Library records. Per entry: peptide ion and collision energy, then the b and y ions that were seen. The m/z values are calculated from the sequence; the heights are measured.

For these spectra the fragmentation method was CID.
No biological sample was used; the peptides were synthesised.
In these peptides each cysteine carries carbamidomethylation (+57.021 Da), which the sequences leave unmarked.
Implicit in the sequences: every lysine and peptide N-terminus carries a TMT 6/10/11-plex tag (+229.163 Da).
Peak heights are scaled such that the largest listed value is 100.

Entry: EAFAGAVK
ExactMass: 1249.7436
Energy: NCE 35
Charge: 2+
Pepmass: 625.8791
masses: [302.205, 359.213, 376.276, 430.250, 446.776, 475.344, 546.381, 577.318, 603.403, 648.355, 674.440, 705.377, 776.414, 821.508, 875.482, 892.545]
heights: [2, 54, 62, 53, 1, 32, 17, 72, 100, 43, 68, 22, 48, 52, 41, 60]
annotation: ["y4++", "b1", "y1", "b2", "y7++", "y2", "y3", "b3", "y4", "b4", "y5", "b5", "b6", "y6", "b7", "y7"]

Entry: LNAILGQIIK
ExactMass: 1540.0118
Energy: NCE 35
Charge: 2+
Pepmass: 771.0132
masses: [343.254, 376.276, 457.297, 489.360, 528.334, 602.444, 641.418, 730.502, 754.502, 787.524, 811.524, 900.608, 939.582, 1013.692, 1052.667, 1084.729, 1165.751, 1198.772]
heights: [20, 60, 28, 50, 66, 34, 100, 17, 69, 88, 20, 92, 38, 33, 43, 17, 39, 39]
annotation: ["b1", "y1", "b2", "y2", "b3", "y3", "b4", "y4", "b5", "y5", "b6", "y6", "b7", "y7", "b8", "y8", "b9", "y9"]

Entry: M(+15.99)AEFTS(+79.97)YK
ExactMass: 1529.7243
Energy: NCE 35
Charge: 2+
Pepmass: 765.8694
masses: [376.276, 377.206, 448.243, 477.730, 539.339, 542.252, 577.285, 706.337, 724.354, 807.385, 825.401, 954.453, 992.400, 1083.496, 1154.533, 1155.463]
heights: [27, 21, 6, 1, 100, 3, 20, 8, 35, 6, 10, 9, 2, 2, 6, 7]
annotation: ["y1", "b1", "b2", "y5++", "y2", "y6++", "b3", "y3", "b4", "y4", "b5", "y5", "b6", "y6", "y7", "b7"]